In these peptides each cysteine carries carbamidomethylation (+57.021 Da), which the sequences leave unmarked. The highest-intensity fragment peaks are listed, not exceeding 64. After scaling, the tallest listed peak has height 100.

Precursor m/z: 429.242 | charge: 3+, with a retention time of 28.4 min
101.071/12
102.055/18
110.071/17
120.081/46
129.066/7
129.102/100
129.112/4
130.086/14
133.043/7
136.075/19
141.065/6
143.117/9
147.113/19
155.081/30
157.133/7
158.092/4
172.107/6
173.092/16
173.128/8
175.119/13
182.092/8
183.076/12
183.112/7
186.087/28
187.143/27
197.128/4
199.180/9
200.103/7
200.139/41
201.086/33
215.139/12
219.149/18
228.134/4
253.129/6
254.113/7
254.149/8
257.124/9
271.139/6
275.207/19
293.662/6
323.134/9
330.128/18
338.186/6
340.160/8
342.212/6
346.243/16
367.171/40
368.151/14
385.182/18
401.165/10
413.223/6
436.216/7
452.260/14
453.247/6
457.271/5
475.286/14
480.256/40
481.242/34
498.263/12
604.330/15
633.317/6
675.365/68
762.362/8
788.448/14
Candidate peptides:
* QAANIIAEEAKK	99%
Mods: none
Molecular formula: C55H96N16O19
Matched intensity: 68%
Backbone bonds with an ion: 10 of 11
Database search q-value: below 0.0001
From protein: Small ribosomal subunit protein uS2c (rps2, G9FIC8)
Labelled peaks: y1 = 147.11 | y2 = 275.21 | y3 = 346.24 | y4 = 475.29 | y5 = 604.33 | y6 = 675.37 | y6^2 = 338.19 | y7 = 788.45 | b2 = 200.10 | b3 = 271.14 | b4 = 385.18 | b5 = 498.26 | y1-18 = 129.10 | y1-17 = 130.09 | y4-18 = 457.27 | y5-18^2 = 293.66 | b2-18 = 182.09 | b2-17 = 183.08 | b3-18 = 253.13 | b3-17 = 254.11 | b4-18 = 367.17 | b4-17 = 368.15 | b5-18 = 480.26 | b5-17 = 481.24 | a1 = 101.07 | a2 = 172.11 | internal AN-28 = 158.09 | internal AE-28 = 173.09 | internal AN = 186.09 | internal AK = 200.14 | internal AE = 201.09 | internal NI = 228.13 | internal AAN = 257.12 | internal AEE = 330.13 | internal AEEA = 401.17 | immonium E = 102.06

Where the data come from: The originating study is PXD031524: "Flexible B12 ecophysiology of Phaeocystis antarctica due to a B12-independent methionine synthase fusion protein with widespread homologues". The sample was obtained from Phaeocystis antarctica. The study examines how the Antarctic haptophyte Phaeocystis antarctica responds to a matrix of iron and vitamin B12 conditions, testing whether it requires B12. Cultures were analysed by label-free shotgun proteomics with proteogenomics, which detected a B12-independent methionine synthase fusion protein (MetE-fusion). enzyme=trypsin. The mass spectrometer used for acquisition was Q Exactive.